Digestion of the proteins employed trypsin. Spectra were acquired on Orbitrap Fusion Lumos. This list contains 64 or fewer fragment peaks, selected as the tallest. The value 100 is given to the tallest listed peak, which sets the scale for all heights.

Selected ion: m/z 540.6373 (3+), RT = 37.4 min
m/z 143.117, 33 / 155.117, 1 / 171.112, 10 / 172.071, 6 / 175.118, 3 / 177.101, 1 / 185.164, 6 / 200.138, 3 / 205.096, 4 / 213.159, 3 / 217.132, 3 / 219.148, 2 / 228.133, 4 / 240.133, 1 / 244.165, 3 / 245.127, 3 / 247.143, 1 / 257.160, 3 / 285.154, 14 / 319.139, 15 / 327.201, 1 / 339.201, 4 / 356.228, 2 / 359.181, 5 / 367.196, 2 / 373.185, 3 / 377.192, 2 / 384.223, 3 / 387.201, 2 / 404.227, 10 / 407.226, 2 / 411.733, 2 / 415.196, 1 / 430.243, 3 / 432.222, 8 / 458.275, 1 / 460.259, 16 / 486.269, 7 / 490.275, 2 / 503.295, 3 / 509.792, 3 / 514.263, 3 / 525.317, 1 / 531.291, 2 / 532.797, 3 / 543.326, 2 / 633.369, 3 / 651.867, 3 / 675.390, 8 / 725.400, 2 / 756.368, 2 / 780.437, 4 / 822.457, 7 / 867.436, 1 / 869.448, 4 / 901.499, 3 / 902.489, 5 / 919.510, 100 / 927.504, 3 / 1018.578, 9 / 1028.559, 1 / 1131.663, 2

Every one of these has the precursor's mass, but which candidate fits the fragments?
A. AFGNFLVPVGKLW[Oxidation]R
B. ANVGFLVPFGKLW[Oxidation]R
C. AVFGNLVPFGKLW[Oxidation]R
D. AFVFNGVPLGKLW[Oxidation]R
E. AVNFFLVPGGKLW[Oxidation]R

Which one? C, AVFGNLVPFGKLW[Oxidation]R. In terms of matched b and y ions, the counts are 4 for A, 12 for B, 14 for C, 5 for D and 8 for E.

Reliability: highly likely, 90%
Fragment annotation: 175.118 y1 | 377.192 y2 | 490.275 y3 | 675.390 y5 | 822.457 y6 | 411.733 y6++ | 919.510 y7 | 460.259 y7++ | 1018.578 y8 | 509.792 y8++ | 1131.663 y9 | 651.867 y11++ | 725.400 y12++ | 171.112 b2 | 359.181 y2-H2O | 902.489 y7-NH3 | 780.437 b8-H2O | 927.504 b9-H2O | 143.117 a2 | 172.071 internal GN | 177.101 internal FG-CO | 185.164 internal LV-CO | 200.138 internal NL-CO | 205.096 internal FG | 213.159 internal LV | 217.132 internal PF-CO | 219.148 internal VF-CO | 228.133 internal NL | 245.127 internal PF | 247.143 internal VF | 285.154 internal GNL | 319.139 internal FGN | 327.201 internal NLV | 384.223 internal GNLV | 430.243 internal PFGK | 432.222 internal FGNL | 543.326 internal PFGKL